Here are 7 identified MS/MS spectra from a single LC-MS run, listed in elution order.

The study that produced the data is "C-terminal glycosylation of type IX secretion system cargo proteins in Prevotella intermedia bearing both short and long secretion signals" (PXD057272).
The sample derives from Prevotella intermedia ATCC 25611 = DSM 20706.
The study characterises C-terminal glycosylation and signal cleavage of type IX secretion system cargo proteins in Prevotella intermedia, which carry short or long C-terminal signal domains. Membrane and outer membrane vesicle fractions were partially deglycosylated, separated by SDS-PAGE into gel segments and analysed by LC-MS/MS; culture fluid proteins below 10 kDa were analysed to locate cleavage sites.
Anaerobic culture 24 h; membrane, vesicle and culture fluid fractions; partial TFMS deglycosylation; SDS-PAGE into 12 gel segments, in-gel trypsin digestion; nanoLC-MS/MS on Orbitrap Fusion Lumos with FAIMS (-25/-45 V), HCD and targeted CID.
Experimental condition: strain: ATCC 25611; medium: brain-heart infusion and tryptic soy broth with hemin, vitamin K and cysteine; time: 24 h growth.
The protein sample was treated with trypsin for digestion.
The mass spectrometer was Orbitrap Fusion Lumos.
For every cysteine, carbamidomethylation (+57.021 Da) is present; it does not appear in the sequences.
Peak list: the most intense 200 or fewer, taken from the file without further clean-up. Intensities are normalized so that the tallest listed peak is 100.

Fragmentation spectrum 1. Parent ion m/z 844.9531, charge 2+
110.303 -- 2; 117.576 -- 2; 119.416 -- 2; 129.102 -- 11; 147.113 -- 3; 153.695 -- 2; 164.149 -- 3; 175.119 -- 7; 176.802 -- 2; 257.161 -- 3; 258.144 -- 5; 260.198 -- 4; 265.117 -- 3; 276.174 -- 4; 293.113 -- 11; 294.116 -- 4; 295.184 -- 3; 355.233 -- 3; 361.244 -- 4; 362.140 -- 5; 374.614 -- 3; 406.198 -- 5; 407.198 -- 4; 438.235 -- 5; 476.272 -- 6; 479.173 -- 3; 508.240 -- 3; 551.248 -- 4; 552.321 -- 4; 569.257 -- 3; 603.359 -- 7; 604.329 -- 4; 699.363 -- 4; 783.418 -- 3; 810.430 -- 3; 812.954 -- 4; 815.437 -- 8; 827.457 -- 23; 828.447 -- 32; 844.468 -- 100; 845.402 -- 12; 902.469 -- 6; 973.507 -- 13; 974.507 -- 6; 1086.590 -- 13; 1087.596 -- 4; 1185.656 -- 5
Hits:
1. LKDM(ox)VIASPDVGGSKR (90%)
Peak identities: 1086.59 = y11 | 973.51 = y10 | 815.44 = y8 | 175.12 = y1 | 603.36 = y6 | 974.51 = y10 13C | 902.47 = y9 | 1185.66 = y12 | 362.14 = internal DM(ox)V | 1087.60 = y11 13C | 812.95 = precursor-CH4SO²⁺

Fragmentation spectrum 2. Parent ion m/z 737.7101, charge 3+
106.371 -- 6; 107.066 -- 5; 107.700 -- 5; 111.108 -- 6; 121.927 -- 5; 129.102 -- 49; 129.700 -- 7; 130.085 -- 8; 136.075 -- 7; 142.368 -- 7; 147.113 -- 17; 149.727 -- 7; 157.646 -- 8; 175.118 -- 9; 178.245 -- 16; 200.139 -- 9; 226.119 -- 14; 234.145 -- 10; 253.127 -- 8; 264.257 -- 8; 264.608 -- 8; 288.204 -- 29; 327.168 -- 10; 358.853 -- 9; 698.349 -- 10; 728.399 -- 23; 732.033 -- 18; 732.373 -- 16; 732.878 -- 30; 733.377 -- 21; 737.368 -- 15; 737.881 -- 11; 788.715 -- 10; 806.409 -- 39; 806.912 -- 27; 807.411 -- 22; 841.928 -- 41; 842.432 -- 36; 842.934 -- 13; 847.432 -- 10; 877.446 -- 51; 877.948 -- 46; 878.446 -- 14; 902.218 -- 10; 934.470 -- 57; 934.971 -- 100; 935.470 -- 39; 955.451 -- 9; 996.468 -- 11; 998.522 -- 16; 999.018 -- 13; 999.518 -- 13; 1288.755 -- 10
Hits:
1. TNKNAAFGSTVRPYSAEELR (90%)
Peak identities: 934.97 = y17²⁺ 13C | 934.47 = y17²⁺ | 877.45 = y16²⁺ | 877.95 = y16²⁺ 13C | 841.93 = y15²⁺ | 935.47 = y17²⁺ 13C2 | 806.41 = y14²⁺ | 842.43 = y15²⁺ 13C | 732.88 = y13²⁺ | 288.20 = y2 | 806.91 = y14²⁺ 13C | 807.41 = y14²⁺ 13C2 | 733.38 = y13²⁺ 13C | 732.03 = precursor-NH3³⁺ | 732.37 = precursor-NH3³⁺ 13C | 998.52 = y18²⁺ | 878.45 = y16²⁺ 13C2 | 999.02 = y18²⁺ 13C | 999.52 = y18²⁺ 13C2 | 842.93 = y15²⁺ 13C2 | 327.17 = b3-NH3 | 175.12 = y1 | 136.08 = imm Y

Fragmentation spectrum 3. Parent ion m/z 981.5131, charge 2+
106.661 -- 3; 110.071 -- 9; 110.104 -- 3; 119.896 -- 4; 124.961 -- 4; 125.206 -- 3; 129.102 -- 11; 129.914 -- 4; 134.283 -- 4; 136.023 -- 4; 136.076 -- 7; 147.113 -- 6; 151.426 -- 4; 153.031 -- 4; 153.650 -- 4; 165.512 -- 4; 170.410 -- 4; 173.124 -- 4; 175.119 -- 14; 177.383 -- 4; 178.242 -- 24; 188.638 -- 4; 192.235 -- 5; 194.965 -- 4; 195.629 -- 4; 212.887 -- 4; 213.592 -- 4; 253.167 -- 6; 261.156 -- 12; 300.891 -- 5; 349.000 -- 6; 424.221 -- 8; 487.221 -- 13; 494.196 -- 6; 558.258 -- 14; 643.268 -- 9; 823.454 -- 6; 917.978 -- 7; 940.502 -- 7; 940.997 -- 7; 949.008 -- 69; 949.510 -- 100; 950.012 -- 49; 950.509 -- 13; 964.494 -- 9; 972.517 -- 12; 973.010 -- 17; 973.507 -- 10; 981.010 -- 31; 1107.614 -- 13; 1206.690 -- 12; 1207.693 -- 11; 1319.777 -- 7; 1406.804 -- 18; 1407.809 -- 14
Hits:
1. TTDTHSLVEFKLETGRK (90%)
Peak identities: 1406.80 = y12 | 973.01 = precursor-NH3²⁺ | 1407.81 = y12 13C | 1107.61 = y9 | 1206.69 = y10 | 972.52 = precursor-H2O²⁺ | 129.10 = y1-H2O | 1207.69 = y10 13C | 973.51 = precursor-NH3²⁺ 13C | 643.27 = b6 | 110.07 = imm H | 1319.78 = y11 | 147.11 = y1

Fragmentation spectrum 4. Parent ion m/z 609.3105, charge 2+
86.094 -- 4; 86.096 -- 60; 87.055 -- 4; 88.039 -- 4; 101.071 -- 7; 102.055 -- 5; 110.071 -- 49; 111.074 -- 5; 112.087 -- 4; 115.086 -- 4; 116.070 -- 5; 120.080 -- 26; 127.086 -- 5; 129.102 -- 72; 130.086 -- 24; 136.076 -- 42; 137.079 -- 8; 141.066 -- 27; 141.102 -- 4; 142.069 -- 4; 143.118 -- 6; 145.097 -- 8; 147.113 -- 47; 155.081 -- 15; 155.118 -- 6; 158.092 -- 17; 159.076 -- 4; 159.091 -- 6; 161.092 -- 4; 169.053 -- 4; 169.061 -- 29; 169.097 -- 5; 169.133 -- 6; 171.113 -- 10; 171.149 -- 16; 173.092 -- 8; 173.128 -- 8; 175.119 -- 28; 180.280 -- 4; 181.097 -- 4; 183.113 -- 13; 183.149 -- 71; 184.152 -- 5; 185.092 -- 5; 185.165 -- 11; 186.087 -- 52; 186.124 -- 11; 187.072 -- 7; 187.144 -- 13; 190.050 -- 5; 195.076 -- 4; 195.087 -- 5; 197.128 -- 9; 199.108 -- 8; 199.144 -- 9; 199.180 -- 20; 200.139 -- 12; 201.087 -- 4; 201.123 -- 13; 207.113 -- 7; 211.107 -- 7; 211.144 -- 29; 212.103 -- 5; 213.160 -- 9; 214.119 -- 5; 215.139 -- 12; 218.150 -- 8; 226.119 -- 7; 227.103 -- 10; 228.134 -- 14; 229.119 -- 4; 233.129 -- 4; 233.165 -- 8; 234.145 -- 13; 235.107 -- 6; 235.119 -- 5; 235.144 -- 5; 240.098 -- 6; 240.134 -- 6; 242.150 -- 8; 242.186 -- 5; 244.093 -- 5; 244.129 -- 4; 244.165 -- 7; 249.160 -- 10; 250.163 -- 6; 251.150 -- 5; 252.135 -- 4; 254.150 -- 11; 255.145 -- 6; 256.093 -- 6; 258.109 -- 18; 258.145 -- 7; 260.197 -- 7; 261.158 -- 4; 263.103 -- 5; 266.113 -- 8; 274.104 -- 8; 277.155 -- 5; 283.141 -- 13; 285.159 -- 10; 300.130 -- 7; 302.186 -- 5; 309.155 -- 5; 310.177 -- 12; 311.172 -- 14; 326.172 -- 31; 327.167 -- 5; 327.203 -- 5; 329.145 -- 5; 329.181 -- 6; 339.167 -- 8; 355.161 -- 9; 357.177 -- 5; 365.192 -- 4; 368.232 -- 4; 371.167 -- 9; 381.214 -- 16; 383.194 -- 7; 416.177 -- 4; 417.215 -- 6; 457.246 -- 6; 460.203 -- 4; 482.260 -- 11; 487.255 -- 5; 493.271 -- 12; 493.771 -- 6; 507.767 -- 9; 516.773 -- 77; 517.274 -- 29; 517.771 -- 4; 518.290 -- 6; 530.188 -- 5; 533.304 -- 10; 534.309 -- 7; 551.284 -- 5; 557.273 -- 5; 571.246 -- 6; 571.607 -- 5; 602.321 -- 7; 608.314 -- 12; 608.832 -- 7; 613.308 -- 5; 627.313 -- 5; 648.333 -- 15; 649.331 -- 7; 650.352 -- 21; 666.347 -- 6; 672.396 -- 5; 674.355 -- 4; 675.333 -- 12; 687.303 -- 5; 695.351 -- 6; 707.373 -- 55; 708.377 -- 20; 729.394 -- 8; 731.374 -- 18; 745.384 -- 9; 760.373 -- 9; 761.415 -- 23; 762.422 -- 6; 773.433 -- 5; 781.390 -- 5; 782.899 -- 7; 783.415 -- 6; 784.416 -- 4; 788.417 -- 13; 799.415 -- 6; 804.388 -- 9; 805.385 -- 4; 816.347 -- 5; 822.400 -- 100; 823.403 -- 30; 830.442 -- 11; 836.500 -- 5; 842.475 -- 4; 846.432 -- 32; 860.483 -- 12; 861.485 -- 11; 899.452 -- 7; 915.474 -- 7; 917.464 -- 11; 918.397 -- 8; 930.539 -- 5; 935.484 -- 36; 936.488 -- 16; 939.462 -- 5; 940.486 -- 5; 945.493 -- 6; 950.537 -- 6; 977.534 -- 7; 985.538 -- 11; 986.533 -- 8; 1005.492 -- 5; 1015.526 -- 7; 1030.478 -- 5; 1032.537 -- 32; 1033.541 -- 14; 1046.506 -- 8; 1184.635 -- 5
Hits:
1. ANPLDGPATFSK (99%)
Peak identities: 822.40 = y8 | 516.77 = y10²⁺ | 129.10 = y1-H2O | 86.10 = imm L/I | 707.37 = y7 | 186.09 = b2 | 147.11 = y1 | 935.48 = y9 | 1032.54 = y10 | 326.17 = internal PLD | 823.40 = y8 13C | 169.06 = b2-NH3 | 517.27 = y10²⁺ 13C | 120.08 = imm F | 130.09 = y1-NH3 | 650.35 = y6 | 708.38 = y7 13C | 158.09 = a2 | 936.49 = y9 13C | 381.21 = y3 | 1033.54 = y10 13C | 283.14 = b3 | 234.15 = y2 | 482.26 = y4 | 507.77 = y10-H2O²⁺ | 804.39 = y8-H2O | 266.11 = b3-NH3 | 383.19 = internal PLDG | 226.12 = internal GPA | 255.15 = a3 | 417.22 = internal PATF | 551.28 = internal PLDGPA | 327.17 = internal GPAT | 805.39 = y8-H2O 13C | 517.77 = y10²⁺ 13C2 | 87.06 = imm N | 88.04 = imm D
Probable second peptide in the scan: EGAVVLDVGTTR/2 at m/z 608.83, with 175.12 = y1 | 187.07 = b2 | 258.11 = b3 | 357.18 = b4 | 533.30 = y5 | 648.33 = y6 | 761.42 = y7 | 860.48 = y8

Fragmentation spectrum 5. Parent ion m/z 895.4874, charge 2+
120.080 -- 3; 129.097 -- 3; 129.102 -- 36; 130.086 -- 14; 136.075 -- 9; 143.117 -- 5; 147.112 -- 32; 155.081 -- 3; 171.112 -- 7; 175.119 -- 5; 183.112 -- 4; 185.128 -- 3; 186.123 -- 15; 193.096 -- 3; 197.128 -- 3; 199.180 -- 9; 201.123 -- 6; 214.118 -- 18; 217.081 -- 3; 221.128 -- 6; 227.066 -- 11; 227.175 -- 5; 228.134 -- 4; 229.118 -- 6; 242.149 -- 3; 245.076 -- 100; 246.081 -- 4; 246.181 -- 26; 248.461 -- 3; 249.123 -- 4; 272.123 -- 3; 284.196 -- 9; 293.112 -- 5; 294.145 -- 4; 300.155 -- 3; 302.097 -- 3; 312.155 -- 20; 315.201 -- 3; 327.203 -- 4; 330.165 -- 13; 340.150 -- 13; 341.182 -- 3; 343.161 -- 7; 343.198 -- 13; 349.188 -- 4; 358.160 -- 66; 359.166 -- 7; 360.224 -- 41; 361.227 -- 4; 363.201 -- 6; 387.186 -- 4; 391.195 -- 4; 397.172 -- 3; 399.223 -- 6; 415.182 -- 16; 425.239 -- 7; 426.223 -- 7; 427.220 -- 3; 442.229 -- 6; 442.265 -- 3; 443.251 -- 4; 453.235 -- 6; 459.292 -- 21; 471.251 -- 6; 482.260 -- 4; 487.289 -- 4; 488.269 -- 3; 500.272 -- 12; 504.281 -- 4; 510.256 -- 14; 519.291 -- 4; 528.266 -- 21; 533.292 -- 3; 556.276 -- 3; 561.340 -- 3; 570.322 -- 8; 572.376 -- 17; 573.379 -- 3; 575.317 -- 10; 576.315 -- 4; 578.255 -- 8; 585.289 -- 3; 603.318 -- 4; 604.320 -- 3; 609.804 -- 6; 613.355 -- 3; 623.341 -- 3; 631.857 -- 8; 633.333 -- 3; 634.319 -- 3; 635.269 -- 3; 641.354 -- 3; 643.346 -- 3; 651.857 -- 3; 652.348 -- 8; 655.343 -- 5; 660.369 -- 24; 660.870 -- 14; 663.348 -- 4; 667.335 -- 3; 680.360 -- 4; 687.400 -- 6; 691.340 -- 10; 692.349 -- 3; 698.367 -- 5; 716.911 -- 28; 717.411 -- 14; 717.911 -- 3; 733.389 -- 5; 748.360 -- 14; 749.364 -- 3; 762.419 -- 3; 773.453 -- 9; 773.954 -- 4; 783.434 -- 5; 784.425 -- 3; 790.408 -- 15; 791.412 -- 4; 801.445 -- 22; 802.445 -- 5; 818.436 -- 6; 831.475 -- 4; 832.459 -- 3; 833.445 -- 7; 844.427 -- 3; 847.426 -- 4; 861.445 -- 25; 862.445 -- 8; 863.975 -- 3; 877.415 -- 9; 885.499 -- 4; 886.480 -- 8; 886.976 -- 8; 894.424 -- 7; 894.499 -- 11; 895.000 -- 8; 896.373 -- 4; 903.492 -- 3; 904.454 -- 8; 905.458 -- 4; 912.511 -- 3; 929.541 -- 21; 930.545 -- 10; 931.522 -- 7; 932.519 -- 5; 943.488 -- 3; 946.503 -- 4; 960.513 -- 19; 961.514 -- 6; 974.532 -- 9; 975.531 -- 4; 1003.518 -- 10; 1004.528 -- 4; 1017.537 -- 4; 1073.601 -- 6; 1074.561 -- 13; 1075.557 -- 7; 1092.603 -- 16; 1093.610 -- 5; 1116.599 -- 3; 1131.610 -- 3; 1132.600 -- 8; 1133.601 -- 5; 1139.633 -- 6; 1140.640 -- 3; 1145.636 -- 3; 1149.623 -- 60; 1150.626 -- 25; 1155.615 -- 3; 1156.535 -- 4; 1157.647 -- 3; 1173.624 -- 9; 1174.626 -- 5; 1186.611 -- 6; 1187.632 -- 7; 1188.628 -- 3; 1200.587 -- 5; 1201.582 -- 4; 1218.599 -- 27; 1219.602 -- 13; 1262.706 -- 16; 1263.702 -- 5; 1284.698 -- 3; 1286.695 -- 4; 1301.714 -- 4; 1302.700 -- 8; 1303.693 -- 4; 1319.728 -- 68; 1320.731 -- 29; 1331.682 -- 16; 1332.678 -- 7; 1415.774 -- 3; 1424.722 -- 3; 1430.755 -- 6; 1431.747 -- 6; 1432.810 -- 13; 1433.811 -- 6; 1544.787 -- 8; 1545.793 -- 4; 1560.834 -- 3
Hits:
1. EDIIGLGYKNDIVNVK (99%)
Species: Prevotella intermedia
Peak identities: 245.08 = b2 | 1319.73 = y12 | 358.16 = b3 | 1149.62 = y10 | 360.22 = y3 | 129.10 = y1-H2O | 147.11 = y1 | 1320.73 = y12 13C | 716.91 = y13²⁺ | 1218.60 = b11 | 246.18 = y2 | 1150.63 = y10 13C | 660.37 = y12²⁺ | 801.45 = y7 | 929.54 = y8 | 459.29 = y4 | 528.27 = b5 | 214.12 = internal VN | 572.38 = y5 | 1331.68 = b12 | 1092.60 = y9 | 1262.71 = y11 | 186.12 = internal VN-CO | 510.26 = b5-H2O | 660.87 = y12²⁺ 13C | 130.09 = y1-NH3 | 717.41 = y13²⁺ 13C | 340.15 = b3-H2O | 1432.81 = y13 | 330.17 = a3 | 343.20 = y3-NH3 | 1219.60 = b11 13C | 500.27 = a5 | 227.07 = b2-H2O | 575.32 = y10²⁺ | 930.55 = y8 13C | 136.08 = imm Y | 199.18 = internal II-CO | 773.45 = y14²⁺ | 284.20 = internal IIG | 886.98 = precursor-H2O²⁺ 13C | 1302.70 = y12-NH3 | 886.48 = precursor-H2O²⁺ | 1132.60 = y10-NH3 | 631.86 = y11²⁺ | 1544.79 = b14 | 343.16 = internal NDI | 1332.68 = b12 13C | 171.11 = internal IG | 359.17 = b3 13C | 687.40 = y6 | 1430.76 = b13 | 1433.81 = y13 13C | 609.80 = b11²⁺ | 442.23 = internal NDIV | 229.12 = internal DI | 1431.75 = b13 13C | 201.12 = internal DI-CO | 399.22 = internal DIIG | 453.24 = b4-H2O | 783.43 = y7-H2O | 1133.60 = y10-NH3 13C | 1263.70 = y11 13C | 227.18 = internal II | 1200.59 = b11-H2O | 802.45 = y7 13C | 1093.61 = y9 13C | 143.12 = internal IG-CO | 698.37 = b7 | 228.13 = internal GLG | 773.95 = y14²⁺ 13C | 1303.69 = a12 | 246.08 = b2 13C | 680.36 = b7-H2O | 391.20 = internal GLGY | 1545.79 = b14 13C | 361.23 = y3 13C | 1201.58 = b11-H2O 13C | 1301.71 = y12-H2O | 327.20 = internal IVN | 349.19 = internal GYK | 217.08 = a2 | 912.51 = y8-NH3 | 641.35 = b6 | 1131.61 = y10-H2O | 613.36 = a6 | 651.86 = y12-NH3²⁺ | 442.27 = y4-NH3 | 623.34 = b6-H2O | 784.43 = y7-NH3 | 573.38 = y5 13C | 717.91 = y13²⁺ 13C2

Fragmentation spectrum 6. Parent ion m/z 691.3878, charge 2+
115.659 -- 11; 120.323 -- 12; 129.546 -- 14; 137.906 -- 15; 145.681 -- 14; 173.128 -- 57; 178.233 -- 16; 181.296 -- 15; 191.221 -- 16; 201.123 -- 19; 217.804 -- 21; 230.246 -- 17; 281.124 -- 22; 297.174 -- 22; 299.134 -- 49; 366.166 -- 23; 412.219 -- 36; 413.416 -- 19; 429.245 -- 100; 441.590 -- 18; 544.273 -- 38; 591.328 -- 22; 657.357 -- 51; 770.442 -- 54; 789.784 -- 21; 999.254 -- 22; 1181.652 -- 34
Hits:
1. SIPSNILLDPQGK (90%)
Peak identities: 429.25 = y4 | 173.13 = a2 | 770.44 = y7 | 657.36 = y6 | 299.13 = internal PSN | 544.27 = y5 | 412.22 = y4-NH3 | 1181.65 = y11 | 591.33 = y11²⁺ | 281.12 = internal PSN-H2O | 201.12 = b2

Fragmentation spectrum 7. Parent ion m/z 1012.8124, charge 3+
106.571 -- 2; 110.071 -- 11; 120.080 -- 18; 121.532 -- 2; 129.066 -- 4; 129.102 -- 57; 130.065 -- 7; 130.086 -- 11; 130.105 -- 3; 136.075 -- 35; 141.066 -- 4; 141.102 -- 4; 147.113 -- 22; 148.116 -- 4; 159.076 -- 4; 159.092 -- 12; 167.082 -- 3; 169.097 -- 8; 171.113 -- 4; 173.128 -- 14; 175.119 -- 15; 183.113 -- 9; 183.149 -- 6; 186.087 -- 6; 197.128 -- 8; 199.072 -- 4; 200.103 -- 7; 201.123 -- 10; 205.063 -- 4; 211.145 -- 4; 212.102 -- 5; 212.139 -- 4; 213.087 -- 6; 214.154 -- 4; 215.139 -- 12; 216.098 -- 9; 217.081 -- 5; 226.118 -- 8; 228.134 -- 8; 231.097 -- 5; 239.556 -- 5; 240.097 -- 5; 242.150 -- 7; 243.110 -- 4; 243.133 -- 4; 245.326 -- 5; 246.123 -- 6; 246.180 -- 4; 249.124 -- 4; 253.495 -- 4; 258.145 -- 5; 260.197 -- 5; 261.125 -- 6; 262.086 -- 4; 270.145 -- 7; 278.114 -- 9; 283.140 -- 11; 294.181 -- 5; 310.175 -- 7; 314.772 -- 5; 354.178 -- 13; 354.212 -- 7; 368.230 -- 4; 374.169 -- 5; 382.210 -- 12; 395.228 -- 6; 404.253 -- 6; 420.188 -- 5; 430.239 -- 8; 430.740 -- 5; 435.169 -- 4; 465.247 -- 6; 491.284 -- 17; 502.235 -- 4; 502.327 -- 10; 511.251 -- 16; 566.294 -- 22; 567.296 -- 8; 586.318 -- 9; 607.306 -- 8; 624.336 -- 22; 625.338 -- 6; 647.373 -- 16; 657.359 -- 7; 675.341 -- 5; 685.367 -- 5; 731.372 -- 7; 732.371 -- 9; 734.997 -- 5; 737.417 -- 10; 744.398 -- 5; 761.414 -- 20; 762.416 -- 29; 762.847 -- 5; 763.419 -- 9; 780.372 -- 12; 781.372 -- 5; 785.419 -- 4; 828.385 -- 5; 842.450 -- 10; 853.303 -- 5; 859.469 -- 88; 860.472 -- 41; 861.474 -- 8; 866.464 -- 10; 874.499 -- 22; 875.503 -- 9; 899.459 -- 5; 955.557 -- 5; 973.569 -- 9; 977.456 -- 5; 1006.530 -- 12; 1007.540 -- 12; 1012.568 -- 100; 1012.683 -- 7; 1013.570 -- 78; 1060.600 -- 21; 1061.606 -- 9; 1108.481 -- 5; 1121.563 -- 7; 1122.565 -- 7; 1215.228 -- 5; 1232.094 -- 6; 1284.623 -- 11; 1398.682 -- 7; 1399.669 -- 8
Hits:
1. SLKEQAQNM(ox)FGM(ox)QLNYDFPPVGNTFK (99%)
Peak identities: 859.47 = y8 | 129.10 = y1-H2O | 860.47 = y8 13C | 136.08 = imm Y | 762.42 = y7 | 147.11 = y1 | 566.29 = y5 | 120.08 = imm F | 173.13 = a2 | 1006.53 = y9 | 1007.54 = y9 13C | 1284.62 = y11 | 130.09 = y1-NH3 | 201.12 = b2 | 842.45 = y8-NH3 | 183.11 = b2-H2O | 586.32 = b5 | 763.42 = y7 13C | 430.24 = y8²⁺ | 861.47 = y8 13C2 | 567.30 = y5 13C | 657.36 = b6 | 1121.56 = y10 | 1398.68 = y12 | 1122.57 = y10 13C | 395.23 = y3 | 465.25 = internal PPVGN | 420.19 = internal GNTF | 744.40 = y7-H2O | 294.18 = y2 | 899.46 = b8 | 430.74 = y8²⁺ 13C | 785.42 = b7 | 148.12 = y1 13C | 130.11 = y1-H2O 13C